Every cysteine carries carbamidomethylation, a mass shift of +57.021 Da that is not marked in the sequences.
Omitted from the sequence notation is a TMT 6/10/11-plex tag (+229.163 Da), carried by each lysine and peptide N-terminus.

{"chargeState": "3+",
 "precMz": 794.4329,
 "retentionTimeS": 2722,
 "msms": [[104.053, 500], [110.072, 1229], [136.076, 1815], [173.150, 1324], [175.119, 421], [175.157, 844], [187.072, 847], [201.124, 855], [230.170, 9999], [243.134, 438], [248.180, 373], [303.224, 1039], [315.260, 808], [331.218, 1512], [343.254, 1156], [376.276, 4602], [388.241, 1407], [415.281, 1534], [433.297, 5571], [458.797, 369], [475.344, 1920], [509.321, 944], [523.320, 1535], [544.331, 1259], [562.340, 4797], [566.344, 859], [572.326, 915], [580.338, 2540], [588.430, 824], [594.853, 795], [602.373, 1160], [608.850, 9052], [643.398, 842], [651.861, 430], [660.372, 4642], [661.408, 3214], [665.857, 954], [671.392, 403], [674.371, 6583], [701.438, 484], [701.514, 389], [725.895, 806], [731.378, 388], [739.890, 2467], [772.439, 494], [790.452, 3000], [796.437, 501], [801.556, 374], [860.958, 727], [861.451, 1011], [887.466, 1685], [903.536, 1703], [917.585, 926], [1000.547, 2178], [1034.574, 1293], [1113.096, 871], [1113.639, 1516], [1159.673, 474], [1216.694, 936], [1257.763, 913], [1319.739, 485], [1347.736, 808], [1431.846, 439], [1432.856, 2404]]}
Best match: IKESENGMMLEVEGK - 99%
Modifications: only the fixed ones | Elemental formula: C94[13C]12H180N21[15N]3O32S2 | Precursor mass error: -7.6 ppm | Share of listed intensity explained: 65% | Bonds covered: 13 of 14 | Organism: Danio rerio
Fragment annotation: 230.17 intact tag | 608.85 b(7)^2 | 674.37 b(8)^2 | 433.30 y(2) | 562.34 y(3) | 376.28 y(1) | 661.41 y(4) | 790.45 y(5) | 580.34 b(6)^2 | 739.89 b(9)^2 | 903.54 y(6) | 523.32 b(5)^2 | 415.28 b(3)^2 | 1034.57 y(7) | 544.33 y(3)-18 | 343.25 b(1) | 665.86 b(8)-17^2 | 1216.69 b(7) | 187.07 EG internal | 643.40 y(4)-18 | 315.26 a(1) | 1347.74 b(8) | 860.96 b(11)^2 | 796.44 b(10)^2 | 104.05 immonium M | 772.44 y(5)-18 | 1319.74 a(8) | 1159.67 b(6) | 243.13 LE internal | 731.38 b(9)-17^2 | 801.56 a(3) | 458.80 b(4)^2
Further peaks fit a co-eluting peptide: TGPSVSELIVK [z=2] - 388.24 b(2) | 475.34 y(2) | 572.33 b(4) | 588.43 y(3) | 671.39 b(5) | 701.51 y(4) | 887.47 b(7) | 917.59 y(6) | 1000.55 b(8) | 1113.64 b(9) | 1257.76 y(10)

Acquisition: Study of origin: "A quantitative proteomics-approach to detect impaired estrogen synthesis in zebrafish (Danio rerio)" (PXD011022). The biological material was derived from Danio rerio. Sample details: material: testis; time: 21 days exposure. Protease for the digest: trypsin. Instrument = Q Exactive.